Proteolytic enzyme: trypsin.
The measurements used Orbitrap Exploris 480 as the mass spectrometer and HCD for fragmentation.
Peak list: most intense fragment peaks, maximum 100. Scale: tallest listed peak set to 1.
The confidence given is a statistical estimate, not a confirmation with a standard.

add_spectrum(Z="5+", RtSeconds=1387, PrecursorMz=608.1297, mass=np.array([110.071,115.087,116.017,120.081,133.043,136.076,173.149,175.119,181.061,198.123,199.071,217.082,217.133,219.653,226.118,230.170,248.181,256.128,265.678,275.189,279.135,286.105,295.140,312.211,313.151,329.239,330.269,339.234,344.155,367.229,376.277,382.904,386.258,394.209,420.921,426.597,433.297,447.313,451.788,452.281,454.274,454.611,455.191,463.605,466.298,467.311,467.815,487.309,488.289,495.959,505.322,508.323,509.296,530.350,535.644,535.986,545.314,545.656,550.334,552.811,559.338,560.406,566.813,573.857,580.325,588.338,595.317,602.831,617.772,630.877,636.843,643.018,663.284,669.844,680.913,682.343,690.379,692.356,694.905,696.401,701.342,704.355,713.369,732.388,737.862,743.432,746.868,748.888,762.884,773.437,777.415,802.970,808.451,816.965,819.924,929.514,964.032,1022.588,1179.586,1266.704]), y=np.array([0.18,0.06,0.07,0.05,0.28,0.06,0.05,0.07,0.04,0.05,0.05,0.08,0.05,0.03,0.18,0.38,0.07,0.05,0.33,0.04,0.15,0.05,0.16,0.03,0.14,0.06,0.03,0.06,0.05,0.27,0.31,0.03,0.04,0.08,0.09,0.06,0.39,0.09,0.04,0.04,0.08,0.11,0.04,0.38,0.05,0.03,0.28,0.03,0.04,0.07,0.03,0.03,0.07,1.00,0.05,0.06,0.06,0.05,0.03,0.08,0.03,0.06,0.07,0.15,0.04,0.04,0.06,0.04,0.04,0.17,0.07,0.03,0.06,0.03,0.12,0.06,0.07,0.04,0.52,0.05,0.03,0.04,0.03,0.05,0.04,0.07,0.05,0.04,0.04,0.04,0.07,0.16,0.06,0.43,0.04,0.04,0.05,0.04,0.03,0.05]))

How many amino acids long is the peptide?
Residues: 21.

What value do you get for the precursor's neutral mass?
Subtract 1.00728 from the m/z and multiply the result by 5: 3035.612 Da.

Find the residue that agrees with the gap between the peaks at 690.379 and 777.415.
The observed gap, 87.036, agrees with the residue mass of serine (S), 87.032.

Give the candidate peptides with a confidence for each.
(tmt)-HPLK(tmt)PDNQPFPQSVSESC(cam)PGK(tmt) - very high, 99%

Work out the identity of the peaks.
imm. H at 110.07 | imm. F at 120.08 | imm. C(cam) at 133.04 | internal QP-CO at 198.12 | internal SE-H2O at 199.07 | internal SE at 217.08 | internal QP at 226.12 | tag ion at 230.17 | y3^2 at 265.68 | internal PQS-H2O at 295.14 | b4^3 at 312.21 | internal PQS at 313.15 | a1 at 339.23 | b1 at 367.23 | y1 at 376.28 | b6^3 at 382.90 | b7^3 at 420.92 | y2 at 433.30 | internal PDNQ at 455.19 | b8^3 at 463.61 | b4^2 at 467.82 | b9^3 at 495.96 | y3 at 530.35 | b6^2 at 573.86 | b7^2 at 630.88 | y4 at 690.38 | b8^2 at 694.91 | b9^2 at 743.43 | y5 at 777.42 | b10-NH3^2 at 808.45 | b10^2 at 816.97 | b12^2 at 929.51 | b13-H2O^2 at 964.03 | y9 at 1179.59

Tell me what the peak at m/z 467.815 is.
The peak at m/z 467.815 is the ion b4^2, which here means the first 4 residues (HPLK), charge 2+.